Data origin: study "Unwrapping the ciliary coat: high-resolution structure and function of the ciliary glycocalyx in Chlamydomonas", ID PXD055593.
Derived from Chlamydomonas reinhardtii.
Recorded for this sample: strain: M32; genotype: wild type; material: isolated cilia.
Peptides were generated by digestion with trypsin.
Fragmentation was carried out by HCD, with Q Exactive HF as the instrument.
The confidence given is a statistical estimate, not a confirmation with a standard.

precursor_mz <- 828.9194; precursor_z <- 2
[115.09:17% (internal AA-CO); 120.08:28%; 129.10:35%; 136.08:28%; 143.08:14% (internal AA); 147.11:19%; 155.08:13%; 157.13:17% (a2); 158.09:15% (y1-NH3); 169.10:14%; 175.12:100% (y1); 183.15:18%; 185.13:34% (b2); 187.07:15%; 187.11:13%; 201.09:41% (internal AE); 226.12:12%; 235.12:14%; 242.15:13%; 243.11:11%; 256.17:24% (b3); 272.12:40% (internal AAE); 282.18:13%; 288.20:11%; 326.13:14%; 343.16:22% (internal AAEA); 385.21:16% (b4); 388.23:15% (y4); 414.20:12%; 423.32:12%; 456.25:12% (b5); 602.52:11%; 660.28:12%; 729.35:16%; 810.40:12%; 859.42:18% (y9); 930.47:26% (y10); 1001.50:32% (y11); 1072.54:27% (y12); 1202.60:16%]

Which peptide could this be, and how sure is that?
LAAEAEAAAAAEAEAAAR (99%)